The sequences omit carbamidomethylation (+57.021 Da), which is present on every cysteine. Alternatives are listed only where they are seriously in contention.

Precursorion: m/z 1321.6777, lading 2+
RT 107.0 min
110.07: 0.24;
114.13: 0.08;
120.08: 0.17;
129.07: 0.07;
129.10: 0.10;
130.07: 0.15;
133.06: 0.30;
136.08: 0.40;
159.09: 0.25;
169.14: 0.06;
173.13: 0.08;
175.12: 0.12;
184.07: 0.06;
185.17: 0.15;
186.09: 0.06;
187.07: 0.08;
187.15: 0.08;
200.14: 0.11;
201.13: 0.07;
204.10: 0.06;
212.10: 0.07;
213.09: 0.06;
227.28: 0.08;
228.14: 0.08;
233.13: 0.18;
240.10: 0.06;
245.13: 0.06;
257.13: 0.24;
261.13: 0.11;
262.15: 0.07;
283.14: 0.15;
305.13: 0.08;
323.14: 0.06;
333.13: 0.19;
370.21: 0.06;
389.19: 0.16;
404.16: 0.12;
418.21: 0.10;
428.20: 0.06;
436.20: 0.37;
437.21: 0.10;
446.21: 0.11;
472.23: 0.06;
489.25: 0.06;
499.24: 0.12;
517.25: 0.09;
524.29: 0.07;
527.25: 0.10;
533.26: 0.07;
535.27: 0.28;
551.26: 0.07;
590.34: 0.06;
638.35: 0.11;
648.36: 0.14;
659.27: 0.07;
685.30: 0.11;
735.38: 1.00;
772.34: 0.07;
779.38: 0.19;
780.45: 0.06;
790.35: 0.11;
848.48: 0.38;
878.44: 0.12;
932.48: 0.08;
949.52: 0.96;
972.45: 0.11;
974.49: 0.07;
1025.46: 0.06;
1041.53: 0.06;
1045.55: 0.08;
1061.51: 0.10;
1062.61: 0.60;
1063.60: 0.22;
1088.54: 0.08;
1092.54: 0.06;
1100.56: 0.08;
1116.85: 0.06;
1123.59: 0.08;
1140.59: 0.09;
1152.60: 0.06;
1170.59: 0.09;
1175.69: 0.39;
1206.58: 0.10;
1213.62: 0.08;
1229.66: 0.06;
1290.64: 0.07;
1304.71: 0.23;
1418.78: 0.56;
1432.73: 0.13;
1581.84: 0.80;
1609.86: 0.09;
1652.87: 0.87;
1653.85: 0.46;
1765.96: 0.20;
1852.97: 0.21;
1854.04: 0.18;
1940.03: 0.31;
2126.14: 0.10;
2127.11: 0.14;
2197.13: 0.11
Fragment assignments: int. AG = 129.07, immonium Y = 136.08, int. SL-CO = 173.13, y(1)+ = 175.12, b(3)-H2O+ = 184.07, int. GE = 187.07, int. SL = 201.13, int. MI = 245.13, a(4)+ = 305.13, b(4)+ = 333.13, int. SGMI = 389.19, a(5)+ = 418.21, b(5)-H2O+ = 428.20, y(3)+ = 436.20, b(5)+ = 446.21, a(6)+ = 489.25, b(6)-H2O+ = 499.24, b(6)+ = 517.25, y(4)+ = 535.27, y(5)+ = 648.36, b(8)-H2O+ = 685.30, y(6)+ = 735.38, b(9)-H2O+ = 772.34, b(9)+ = 790.35, y(7)+ = 848.48, y(8)-NH3+ = 932.48, y(8)+ = 949.52, b(11)-H2O+ = 972.45, b(12)+ = 1061.51, y(9)+ = 1062.61, y(10)+ = 1175.69, y(12)+ = 1418.78, y(13)+ = 1581.84, y(14)+ = 1652.87, y(15)+ = 1765.96, y(16)+ = 1852.97, y(17)+ = 1940.03, y(20)+ = 2197.13
Candidate peptides: {"GSGMIAGESSLAYNEIITISLVTCR": "fairly high"}
Mods: only the fixed ones
Formula: C112H188N30O39S2
Theoretical neutral mass: 2641.3091 Da
Precursor error: +12.0 ppm
Bonds covered: 18 of 24
Source protein: Acetyl-CoA carboxylase 1 (ACACA, Q13085)
Protein positions: 1799-1823
Neutral mass: 2641.341 Da
Residues whose order the peaks leave open: G1-M4, G7-E8, N14-E15, T23-C24

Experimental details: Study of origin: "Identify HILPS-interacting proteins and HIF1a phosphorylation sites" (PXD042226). Sample from Homo sapiens. Sample details: material: RNA pull-down eluate; treatment: bait: biotinylated antisense HILPS RNA (control). For digestion, trypsin was used. Spectra were acquired by HCD fragmentation; the instrument was Q Exactive.